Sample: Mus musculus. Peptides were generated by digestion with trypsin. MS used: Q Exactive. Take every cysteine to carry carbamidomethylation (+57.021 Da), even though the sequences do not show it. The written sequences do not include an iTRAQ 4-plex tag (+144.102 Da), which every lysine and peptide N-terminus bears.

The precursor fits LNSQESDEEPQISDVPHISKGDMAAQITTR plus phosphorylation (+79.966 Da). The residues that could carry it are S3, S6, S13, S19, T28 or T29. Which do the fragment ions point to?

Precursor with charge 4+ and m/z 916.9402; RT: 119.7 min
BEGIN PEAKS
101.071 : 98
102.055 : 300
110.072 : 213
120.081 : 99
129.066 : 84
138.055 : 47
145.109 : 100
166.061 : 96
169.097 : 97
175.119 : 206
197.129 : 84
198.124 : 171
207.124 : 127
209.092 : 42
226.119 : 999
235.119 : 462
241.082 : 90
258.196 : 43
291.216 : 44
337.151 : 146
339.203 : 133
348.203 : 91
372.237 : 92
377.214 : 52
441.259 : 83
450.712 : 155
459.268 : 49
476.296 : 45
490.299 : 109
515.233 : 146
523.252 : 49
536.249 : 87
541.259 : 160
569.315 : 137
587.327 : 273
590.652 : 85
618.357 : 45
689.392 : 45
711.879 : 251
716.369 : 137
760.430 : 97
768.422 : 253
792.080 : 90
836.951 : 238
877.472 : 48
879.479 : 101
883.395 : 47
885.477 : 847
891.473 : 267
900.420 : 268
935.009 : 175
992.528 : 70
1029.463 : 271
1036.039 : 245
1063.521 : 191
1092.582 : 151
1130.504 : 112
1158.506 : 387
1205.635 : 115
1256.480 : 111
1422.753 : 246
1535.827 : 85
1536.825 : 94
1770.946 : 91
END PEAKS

S6, not S3, is consistent with b3 at 459.268, b4 at 587.327 and b5 at 716.369. y18++ at 1036.039, y19++ at 1092.582 and b9 at 1256.480 will fit S6 but will not fit S13. The fragment evidence, y12++ at 711.879, y13++ at 768.422 and y15++ at 885.477, agrees with S6 but not with S19. Modification site S6, peptide LNSQES(+79.97)DEEPQISDVPHISKGDMAAQITTR.

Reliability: high
Interpreted peaks:
226.119 → int(PQ)
885.477 → y15++
235.119 → int(PH)
1158.506 → b9-H3PO4
102.055 → immonium E
587.327 → b4
1029.463 → b8-H3PO4
900.420 → b7-H3PO4
891.473 → y8
768.422 → y13++
711.879 → y12++
1422.753 → y12
1036.039 → y18++
836.951 → y14++
110.072 → immonium H
175.119 → y1
1063.521 → y10
935.009 → y16++
198.124 → int(PQ-CO)
541.259 → int(PQISD)
1092.582 → y19++
716.369 → b5
569.315 → b4-H2O
339.203 → int(PQI)
207.124 → int(PH-CO)
1256.480 → b9
490.299 → y4
145.109 → intact tag
101.071 → immonium Q
760.430 → y7
1536.825 → y13 M+1
372.237 → b2
348.203 → int(PHI)
590.652 → y15+++
1535.827 → y13
197.129 → int(VP)
441.259 → b3-H2O
992.528 → y17++
377.214 → y3
523.252 → y10-H2O++
459.268 → b3
689.392 → y6
618.357 → y5
258.196 → b1